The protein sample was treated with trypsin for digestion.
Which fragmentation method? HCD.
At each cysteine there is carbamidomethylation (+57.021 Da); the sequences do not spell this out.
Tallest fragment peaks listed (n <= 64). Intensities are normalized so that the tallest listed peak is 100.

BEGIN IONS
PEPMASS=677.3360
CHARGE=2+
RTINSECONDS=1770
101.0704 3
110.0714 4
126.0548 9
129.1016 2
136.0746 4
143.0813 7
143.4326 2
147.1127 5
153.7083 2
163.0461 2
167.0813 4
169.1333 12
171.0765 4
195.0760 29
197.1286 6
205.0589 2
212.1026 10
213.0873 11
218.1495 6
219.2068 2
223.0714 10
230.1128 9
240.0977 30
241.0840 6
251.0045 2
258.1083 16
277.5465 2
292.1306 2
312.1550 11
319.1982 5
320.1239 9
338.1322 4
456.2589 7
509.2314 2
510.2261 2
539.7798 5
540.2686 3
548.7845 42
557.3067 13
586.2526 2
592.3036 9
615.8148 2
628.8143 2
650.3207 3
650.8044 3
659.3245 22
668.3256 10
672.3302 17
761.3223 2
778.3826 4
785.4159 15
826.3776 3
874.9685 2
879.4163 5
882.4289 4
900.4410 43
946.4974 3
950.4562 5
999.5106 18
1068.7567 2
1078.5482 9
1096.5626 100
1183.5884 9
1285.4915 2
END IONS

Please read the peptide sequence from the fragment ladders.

Precursor record: m/z 677.3360 | charge 2+ | neutral mass 1352.657 Da.

y ladder, read from the C-terminal end, beginning with water plus a proton (19.018):
y1 147.1127: +128.0949 = K
y2 218.1495: +71.0368 = A
y3 319.1982: +101.0487 = T
y4 456.2589: +137.0607 = H
y5 557.3067: +101.0478 = T
y6 672.3302: +115.0235 = D
y7 785.4159: +113.0857 = L/I
y8 900.4410: +115.0251 = D
y9 999.5106: +99.0696 = V
y10 1096.5626: +97.0520 = P
y11 1183.5884: +87.0258 = S
Remaining mass between the last y ion and MH+: 170.08 = Q with the terminal +42.01

Beginning at a proton (1.007), read the b ions from the N-terminus:
b1 171.0765: +170.0692 = Q with the terminal +42.01
b2 258.1083: +87.0318 = S

Assigned peptide [+42.0106]-QSPVDIDTHTAK, theoretical mass 1352.657 Da. The steps do not tell L from I, so the letters chosen there are not shown by the ladders.

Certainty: 99%
Fragment ions: 147.1127 [y1]; 218.1495 [y2]; 319.1982 [y3]; 456.2589 [y4]; 557.3067 [y5]; 672.3302 [y6]; 785.4159 [y7]; 900.4410 [y8]; 999.5106 [y9]; 1096.5626 [y10]; 548.7845 [y10++]; 1183.5884 [y11]; 592.3036 [y11++]; 171.0765 [b1]; 258.1083 [b2]; 129.1016 [y1-H2O]; 882.4289 [y8-H2O]; 1078.5482 [y10-H2O]; 539.7798 [y10-H2O++]; 240.0977 [b2-H2O]; 241.0840 [b2-NH3]; 338.1322 [b3-NH3]; 509.2314 [b9-H2O++]; 143.0813 [a1]; 230.1128 [a2]; 668.3256 [p-H2O++]; 169.1333 [int. PV-CO]; 197.1286 [int. PV]; 312.1550 [int. PVD]; 540.2686 [int. PVDID]; 101.0704 [imm Q]; 110.0714 [imm H]